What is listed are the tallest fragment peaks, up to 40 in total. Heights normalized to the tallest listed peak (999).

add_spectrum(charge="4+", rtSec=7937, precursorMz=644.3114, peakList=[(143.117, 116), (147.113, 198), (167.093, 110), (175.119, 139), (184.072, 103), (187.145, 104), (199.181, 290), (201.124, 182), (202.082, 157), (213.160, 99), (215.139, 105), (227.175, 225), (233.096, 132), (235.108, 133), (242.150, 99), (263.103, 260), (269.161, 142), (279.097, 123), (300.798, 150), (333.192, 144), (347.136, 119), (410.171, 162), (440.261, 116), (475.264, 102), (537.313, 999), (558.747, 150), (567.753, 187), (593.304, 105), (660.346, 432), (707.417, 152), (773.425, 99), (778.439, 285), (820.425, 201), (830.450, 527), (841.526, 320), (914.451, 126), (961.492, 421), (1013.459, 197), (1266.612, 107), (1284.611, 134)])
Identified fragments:
147.113,y1
167.093,a1
333.192,y2
475.264,y4
567.753,b9-H2O++
660.346,y6
773.425,y7
830.450,y8
961.492,y9
Shortlist:
* H[Carbamidomethyl]QHVFDETTLNSFMGLGQAAWK (less likely, 20%)
* HQH[Carbamidomethyl]VFDETTLNSFMGLGQAAWK (less likely, 15%)
* another sequence or form (more likely than not, 65%)
The site of the modification is ambiguous.
Precursor neutral mass: 2573.216 Da

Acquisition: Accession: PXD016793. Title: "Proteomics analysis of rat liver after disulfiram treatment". The sample is from Rattus norvegicus. Sample details: strain: Sprague-Dawley; material: liver; treatment: disulfiram; dose: 100 mg/kg body weight; medium: standard diet; time: 12 weeks. The protein sample was treated with trypsin for digestion. Instrument = Q Exactive; fragmentation = HCD.